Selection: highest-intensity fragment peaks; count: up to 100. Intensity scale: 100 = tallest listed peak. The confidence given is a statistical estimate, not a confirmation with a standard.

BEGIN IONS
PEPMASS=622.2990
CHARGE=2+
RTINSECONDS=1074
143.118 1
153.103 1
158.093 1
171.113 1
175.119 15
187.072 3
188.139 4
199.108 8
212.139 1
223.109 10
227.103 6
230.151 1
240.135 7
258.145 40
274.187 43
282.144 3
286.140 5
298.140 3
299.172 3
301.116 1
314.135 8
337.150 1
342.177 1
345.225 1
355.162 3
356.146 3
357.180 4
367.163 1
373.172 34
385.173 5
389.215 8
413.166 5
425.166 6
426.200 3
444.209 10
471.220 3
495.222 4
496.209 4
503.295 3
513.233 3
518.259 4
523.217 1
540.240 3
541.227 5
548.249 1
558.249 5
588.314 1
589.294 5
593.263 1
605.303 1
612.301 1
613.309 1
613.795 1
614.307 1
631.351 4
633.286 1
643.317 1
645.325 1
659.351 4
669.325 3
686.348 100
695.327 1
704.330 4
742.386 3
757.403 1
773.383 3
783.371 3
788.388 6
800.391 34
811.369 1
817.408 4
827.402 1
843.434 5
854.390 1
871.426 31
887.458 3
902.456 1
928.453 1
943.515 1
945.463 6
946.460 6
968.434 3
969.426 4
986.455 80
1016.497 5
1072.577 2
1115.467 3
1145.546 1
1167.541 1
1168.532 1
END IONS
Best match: [Acetyl]-SKDANPAEDVR
Estimated probability: 0.98
PTMs: acetylation on the N-terminus
Molecular formula: C50H82N16O21
Intensity explained: 72%
Species: Homo sapiens
Order taken from the database: S1-K2
Fragment annotation:
- 158.093: y1-17
- 175.119: y1
- 187.072: internal DA
- 230.151: a2
- 240.135: b2-18
- 258.145: b2
- 274.187: y2
- 298.140: internal PAE
- 301.116: internal DAN
- 355.162: b3-18
- 356.146: b3-17
- 373.172: b3
- 389.215: y3
- 413.166: internal PAED
- 426.200: b4-18
- 444.209: b4
- 518.259: y4
- 540.240: b5-18
- 541.227: b5-17
- 558.249: b5
- 589.294: y5
- 669.325: y6-17
- 686.348: y6
- 783.371: y7-17
- 800.391: y7
- 871.426: y8
- 969.426: y9-17
- 986.455: y9

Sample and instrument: Species sampled: Homo sapiens. The sample: run type: fraction series; strain: Jurkat; material: cell lysate; extract: ubiquitinated peptides (COFRADIC enrichment); method: Q Exactive. For these spectra the fragmentation method was HCD.